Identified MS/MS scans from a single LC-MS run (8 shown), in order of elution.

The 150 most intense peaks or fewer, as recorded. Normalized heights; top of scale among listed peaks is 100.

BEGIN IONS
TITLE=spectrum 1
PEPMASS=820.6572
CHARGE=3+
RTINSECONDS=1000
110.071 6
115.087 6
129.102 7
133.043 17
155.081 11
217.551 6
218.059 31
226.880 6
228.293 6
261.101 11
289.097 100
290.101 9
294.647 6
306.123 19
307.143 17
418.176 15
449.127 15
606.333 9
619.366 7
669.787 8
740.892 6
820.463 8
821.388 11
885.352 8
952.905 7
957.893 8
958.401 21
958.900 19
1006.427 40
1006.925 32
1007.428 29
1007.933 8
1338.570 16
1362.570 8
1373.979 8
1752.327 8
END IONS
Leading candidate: C(cam)GAC(cam)PPGYSGDGVEC(cam)KDVDEC(cam)K (good, 90%)
Ions assigned:
y(2) +C(cam)K	307.143
y(11)	1338.570
y(11)(2+)	669.787
y(17)(2+)	957.893
y(18)(2+) +P	1006.427
b(2) +C(cam)G	218.059
b(3) +A	289.097
b(4) +C(cam)	449.127
y(1)-18	129.102
y(3)-18	418.176
a(1)	133.043
a(3)	261.101
int. PG	155.081
b(3) M+1	290.101
y(18)(2+) M+1	1006.925
y(18)(2+) M+2	1007.428
y(18)(2+) M+3	1007.933

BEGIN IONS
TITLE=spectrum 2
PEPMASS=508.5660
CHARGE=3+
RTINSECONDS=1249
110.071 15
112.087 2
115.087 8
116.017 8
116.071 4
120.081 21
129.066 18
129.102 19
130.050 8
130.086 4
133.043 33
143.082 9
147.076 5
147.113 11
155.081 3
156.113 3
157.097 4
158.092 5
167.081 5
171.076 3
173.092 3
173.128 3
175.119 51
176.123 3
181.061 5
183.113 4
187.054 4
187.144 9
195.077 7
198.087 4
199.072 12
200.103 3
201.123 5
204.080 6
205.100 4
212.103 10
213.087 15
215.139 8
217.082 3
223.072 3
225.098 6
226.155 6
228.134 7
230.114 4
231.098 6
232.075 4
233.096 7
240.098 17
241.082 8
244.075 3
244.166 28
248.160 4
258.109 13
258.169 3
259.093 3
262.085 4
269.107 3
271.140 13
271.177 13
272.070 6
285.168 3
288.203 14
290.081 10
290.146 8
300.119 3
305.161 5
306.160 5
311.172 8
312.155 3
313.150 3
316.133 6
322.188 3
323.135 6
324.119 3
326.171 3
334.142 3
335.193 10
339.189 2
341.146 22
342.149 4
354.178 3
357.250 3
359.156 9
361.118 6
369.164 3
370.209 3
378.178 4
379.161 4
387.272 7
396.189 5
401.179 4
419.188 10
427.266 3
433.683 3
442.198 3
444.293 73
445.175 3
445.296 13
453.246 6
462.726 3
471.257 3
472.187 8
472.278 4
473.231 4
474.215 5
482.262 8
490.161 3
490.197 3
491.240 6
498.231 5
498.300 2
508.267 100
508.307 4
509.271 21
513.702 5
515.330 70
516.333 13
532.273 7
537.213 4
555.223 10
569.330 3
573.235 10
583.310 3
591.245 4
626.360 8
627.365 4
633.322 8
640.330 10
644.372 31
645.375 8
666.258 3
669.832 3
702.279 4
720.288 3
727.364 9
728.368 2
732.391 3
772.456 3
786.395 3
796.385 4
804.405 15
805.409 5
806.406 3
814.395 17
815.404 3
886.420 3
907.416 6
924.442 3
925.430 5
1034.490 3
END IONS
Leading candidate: EQTMTEC(cam)EAGVLR (firm, 99%)
Ions assigned:
y(1) +R	175.119
y(2) +L	288.203
y(3) +V	387.272
y(4) +G	444.293
y(5) +A	515.330
y(5)(2+)	258.169
y(6) +E	644.372
y(7) +C(cam)	804.405
y(9) +TE	1034.490
b(2) +EQ	258.109
b(3) +T	359.156
b(4) +M	490.197
b(5) +T	591.245
b(6) +E	720.288
y(1)-17	158.092
y(2)-17	271.177
y(4)-17	427.266
y(5)-17	498.300
y(6)-18	626.360
y(7)-18	786.395
b(2)-18	240.098
b(2)-17	241.082
b(3)-18	341.146
b(4)-18	472.187
b(5)-18	573.235
b(6)-18	702.279
a(2)	230.114
int. AGV	228.134
int. TMT-18	316.133
int. TMT	334.142
imm. R-17	112.087
imm. C(cam)	133.043
y(1) M+1	176.123
b(3)-18 M+1	342.149
y(4) M+1	445.296
y(5) M+1	516.333
y(6)-18 M+1	627.365
y(6) M+1	645.375
y(7) M+1	805.409
y(7) M+2	806.406
Looks chimeric with: C(cam)AEENC(cam)FMHHTEKEVTLEDR (5+, m/z 507.82): b(2) 232.075, y(2) 290.146, b(3) 361.118, y(3) 419.188, b(4) 490.161, y(4) 532.273, y(5) 633.322, y(6) 732.391

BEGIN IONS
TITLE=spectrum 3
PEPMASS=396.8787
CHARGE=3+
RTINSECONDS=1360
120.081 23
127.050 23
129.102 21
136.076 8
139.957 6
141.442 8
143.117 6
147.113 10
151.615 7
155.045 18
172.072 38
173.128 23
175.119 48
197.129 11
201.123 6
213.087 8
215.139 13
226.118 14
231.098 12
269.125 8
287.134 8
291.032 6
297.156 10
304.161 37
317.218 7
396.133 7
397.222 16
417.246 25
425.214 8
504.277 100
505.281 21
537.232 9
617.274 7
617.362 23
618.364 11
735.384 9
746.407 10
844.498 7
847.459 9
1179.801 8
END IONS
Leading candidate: GNVATEISIER (firm, 99%)
Ions assigned:
y(1) +R	175.119
y(2) +E	304.161
y(3) +I	417.246
y(4) +S	504.277
y(5) +I	617.362
y(6) +E	746.407
y(7) +T	847.459
b(2) +GN	172.072
y(2)-17	287.134
b(2)-17	155.045
b(5)-18	425.214
int. IS-28	173.128
int. IS	201.123
int. TE-18	213.087
int. TE	231.098
y(4) M+1	505.281
y(5) M+1	618.364

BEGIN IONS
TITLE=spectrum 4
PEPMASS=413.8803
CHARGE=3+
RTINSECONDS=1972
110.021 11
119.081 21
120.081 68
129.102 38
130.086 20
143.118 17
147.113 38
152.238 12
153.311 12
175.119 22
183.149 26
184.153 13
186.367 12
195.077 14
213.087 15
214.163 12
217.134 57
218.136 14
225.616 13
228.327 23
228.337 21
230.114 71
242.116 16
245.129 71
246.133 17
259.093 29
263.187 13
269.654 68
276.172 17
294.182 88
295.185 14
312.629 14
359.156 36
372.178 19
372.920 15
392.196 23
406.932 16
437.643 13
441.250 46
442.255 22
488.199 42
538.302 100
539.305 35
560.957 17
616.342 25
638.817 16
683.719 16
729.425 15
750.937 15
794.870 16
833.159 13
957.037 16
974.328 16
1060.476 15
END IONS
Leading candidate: TQEELTPFFK (firm, 99%)
Ions assigned:
y(1) +K	147.113
y(2) +F	294.182
y(3) +F	441.250
y(4) +P	538.302
y(4)(2+)	269.654
b(2) +TQ	230.114
b(3) +E	359.156
b(4) +E	488.199
y(1)-18	129.102
y(1)-17	130.086
y(2)-18	276.172
b(2)-17	213.087
int. PF-28	217.134
int. PF	245.129
int. EE	259.093
int. EEL	372.178
int. PFF	392.196
imm. F	120.081
int. PF-28 M+1	218.136
int. PF M+1	246.133
y(2) M+1	295.185
y(3) M+1	442.255
y(4) M+1	539.305

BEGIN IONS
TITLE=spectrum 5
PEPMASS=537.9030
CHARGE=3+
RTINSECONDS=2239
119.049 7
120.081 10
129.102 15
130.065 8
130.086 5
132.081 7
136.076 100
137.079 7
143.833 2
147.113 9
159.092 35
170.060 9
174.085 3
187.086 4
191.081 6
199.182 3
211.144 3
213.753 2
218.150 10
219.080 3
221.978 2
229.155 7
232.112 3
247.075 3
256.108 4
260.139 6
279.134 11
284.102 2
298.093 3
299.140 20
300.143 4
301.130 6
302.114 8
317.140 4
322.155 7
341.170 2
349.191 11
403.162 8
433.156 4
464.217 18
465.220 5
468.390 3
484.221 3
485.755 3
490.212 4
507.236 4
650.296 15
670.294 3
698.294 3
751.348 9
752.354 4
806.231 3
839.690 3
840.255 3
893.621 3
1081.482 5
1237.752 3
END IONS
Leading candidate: YYWGGAYTWDMAK (firm, 99%)
Ions assigned:
y(1) +K	147.113
y(2) +A	218.150
y(3) +M	349.191
y(4) +D	464.217
y(5) +W	650.296
y(6) +T	751.348
b(6)	698.294
y(1)-18	129.102
y(1)-17	130.086
y(5)-17(2+)	317.140
y(8)-18(2+)	484.221
y(10)-18	1081.482
a(2)	299.140
a(6)	670.294
int. DM-28	219.080
int. DM	247.075
int. WGG	301.130
int. WD	302.114
int. TWD	403.162
int. WDM	433.156
imm. Y	136.076
imm. W	159.092
imm. Y M+1	137.079
a(2) M+1	300.143
y(4) M+1	465.220
y(6) M+1	752.354

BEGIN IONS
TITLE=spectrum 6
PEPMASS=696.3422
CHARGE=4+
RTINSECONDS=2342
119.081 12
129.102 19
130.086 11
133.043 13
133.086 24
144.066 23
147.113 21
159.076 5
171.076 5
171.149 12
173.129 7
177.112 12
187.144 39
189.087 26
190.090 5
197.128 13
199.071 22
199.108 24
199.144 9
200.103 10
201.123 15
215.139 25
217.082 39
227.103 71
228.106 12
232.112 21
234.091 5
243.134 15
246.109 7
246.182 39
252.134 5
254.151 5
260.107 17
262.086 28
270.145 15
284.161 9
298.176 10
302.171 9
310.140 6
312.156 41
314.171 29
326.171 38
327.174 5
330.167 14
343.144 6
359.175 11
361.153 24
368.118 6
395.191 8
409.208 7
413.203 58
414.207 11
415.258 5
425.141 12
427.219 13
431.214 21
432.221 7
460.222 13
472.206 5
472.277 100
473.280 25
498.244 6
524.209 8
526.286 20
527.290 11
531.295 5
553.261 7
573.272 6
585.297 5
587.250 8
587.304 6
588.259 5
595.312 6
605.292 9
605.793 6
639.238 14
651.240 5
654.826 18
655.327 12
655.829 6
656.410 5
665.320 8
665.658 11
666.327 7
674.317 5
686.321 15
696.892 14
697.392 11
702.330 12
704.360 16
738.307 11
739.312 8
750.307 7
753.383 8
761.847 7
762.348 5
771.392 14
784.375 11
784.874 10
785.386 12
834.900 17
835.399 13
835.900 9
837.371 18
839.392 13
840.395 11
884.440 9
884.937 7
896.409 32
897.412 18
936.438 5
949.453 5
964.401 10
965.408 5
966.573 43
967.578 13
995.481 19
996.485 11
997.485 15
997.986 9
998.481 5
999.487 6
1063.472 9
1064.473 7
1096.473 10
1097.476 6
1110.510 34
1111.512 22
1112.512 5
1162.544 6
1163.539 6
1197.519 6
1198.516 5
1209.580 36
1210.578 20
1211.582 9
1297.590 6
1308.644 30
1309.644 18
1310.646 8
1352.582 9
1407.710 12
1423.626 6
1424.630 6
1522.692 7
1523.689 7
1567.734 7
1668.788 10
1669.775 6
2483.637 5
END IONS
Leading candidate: DTLTISGTPEVTC(cam)VVVDVGHDDPEVK (firm, 99%)
Ions assigned:
y(1) +K	147.113
y(2) +V	246.182
y(4) +PE	472.277
y(5) +D	587.304
y(6) +D	702.330
y(7) +H	839.392
y(8) +G	896.409
y(9) +V	995.481
y(9)(2+)	498.244
y(10) +D	1110.510
y(11) +V	1209.580
y(11)(2+)	605.292
y(12) +V	1308.644
y(12)(2+)	654.826
y(13) +V	1407.710
y(13)(2+)	704.360
y(14) +C(cam)	1567.734
y(14)(2+)	784.375
y(15) +T	1668.788
y(15)(2+)	834.900
y(16)(2+) +V	884.440
y(18)(2+) +PE	997.485
y(18)(3+)	665.320
b(2) +DT	217.082
b(3) +L	330.167
b(4) +T	431.214
y(1)-18	129.102
y(1)-17	130.086
b(2)-18	199.071
b(3)-18	312.156
b(4)-18	413.203
b(5)-18	526.286
b(8)-18	771.392
a(2)	189.087
a(3)	302.171
int. GT	159.076
int. VV-28	171.149
int. IS-28	173.129
int. TL-28	187.144
int. TL-18	197.128
int. TP	199.108
int. VV	199.144
int. IS	201.123
int. TL	215.139
int. PE	227.103
int. C(cam)V-28	232.112
int. TC(cam)-28	234.091
int. SGT	246.109
int. C(cam)V	260.107
int. TC(cam)	262.086
int. VVD	314.171
int. PEV	326.171
int. VTC(cam)-18	343.144
int. C(cam)VV	359.175
int. VTC(cam)	361.153
int. HDD	368.118
int. LTIS	415.258
int. GHDD	425.141
int. TPEV	427.219
int. VTC(cam)V	460.222
int. PEVTC(cam)	587.250
int. PEVTC(cam)V	686.321
imm. C(cam)	133.043
a(2) M+1	190.090
int. PE M+1	228.106
int. PEV M+1	327.174
b(4)-18 M+1	414.207
b(4) M+1	432.221
y(4) M+1	473.280
b(5)-18 M+1	527.290
y(11)(2+) M+1	605.793
y(12)(2+) M+1	655.327
y(12)(2+) M+2	655.829
y(18)(3+) M+1	665.658
y(14)(2+) M+1	784.874
y(15)(2+) M+1	835.399
y(15)(2+) M+2	835.900
y(7) M+1	840.395
y(16)(2+) M+1	884.937
y(8) M+1	897.412
y(9) M+1	996.485
y(18)(2+) M+1	997.986
y(18)(2+) M+2	998.481
y(10) M+1	1111.512
y(10) M+2	1112.512
y(11) M+1	1210.578
y(11) M+2	1211.582
y(12) M+1	1309.644
y(12) M+2	1310.646

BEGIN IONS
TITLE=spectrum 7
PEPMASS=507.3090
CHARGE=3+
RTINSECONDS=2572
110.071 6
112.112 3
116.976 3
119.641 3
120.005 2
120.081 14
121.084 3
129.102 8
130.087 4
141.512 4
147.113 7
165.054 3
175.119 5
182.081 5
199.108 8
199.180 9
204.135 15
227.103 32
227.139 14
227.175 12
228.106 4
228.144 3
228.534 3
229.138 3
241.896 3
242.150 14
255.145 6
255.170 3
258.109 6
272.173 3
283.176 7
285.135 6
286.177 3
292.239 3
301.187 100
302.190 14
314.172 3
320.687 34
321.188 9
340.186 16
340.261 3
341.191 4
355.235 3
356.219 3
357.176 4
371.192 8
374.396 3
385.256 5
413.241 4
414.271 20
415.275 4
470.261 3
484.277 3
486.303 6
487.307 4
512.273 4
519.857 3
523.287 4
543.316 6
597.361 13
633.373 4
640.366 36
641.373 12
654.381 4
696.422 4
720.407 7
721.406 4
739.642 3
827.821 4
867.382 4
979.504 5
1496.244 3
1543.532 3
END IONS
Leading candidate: LLLQEVALPEIPGK (firm, 99%)
Ions assigned:
y(1) +K	147.113
y(2) +G	204.135
y(3) +P	301.187
y(4) +I	414.271
y(5) +E	543.316
y(6) +P	640.366
y(6)(2+)	320.687
b(2) +LL	227.175
b(3) +L	340.261
b(5) +QE	597.361
b(6) +V	696.422
y(1)-18	129.102
y(1)-17	130.087
y(3)-18	283.176
a(2)	199.180
int. PE-28	199.108
int. PE	227.103
int. LQ	242.150
int. QE	258.109
int. LPE	340.186
int. LLQ	355.235
int. QEV	357.176
int. LQE	371.192
int. EVAL	413.241
int. LQEV	470.261
int. LLQE	484.277
int. PE M+1	228.106
y(3) M+1	302.190
y(6)(2+) M+1	321.188
int. LPE M+1	341.191
y(4) M+1	415.275
y(6) M+1	641.373

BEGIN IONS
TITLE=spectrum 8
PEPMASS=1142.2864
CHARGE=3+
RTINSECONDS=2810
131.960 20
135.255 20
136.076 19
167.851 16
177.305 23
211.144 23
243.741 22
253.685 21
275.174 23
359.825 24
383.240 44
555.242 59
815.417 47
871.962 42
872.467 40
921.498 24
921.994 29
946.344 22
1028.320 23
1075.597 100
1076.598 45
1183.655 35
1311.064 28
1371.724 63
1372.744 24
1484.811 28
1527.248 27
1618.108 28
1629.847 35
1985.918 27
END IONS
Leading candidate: YFLGRPIEVPLNDDLVVLSTGQSSGLATVHVK (good, 90%)
Ions assigned:
y(3) +HVK	383.240
y(12)	1183.655
y(14) +ST	1371.724
y(15) +L	1484.811
b(9)	1075.597
b(14)	1629.847
b(14)(2+)	815.417
b(15)(2+) +L	871.962
b(16)(2+) +V	921.498
int. PI	211.144
int. PLNDD	555.242
imm. Y	136.076
b(15)(2+) M+1	872.467
b(16)(2+) M+1	921.994
b(9) M+1	1076.598

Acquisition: Digestion of the proteins employed trypsin. Instrument: Q Exactive.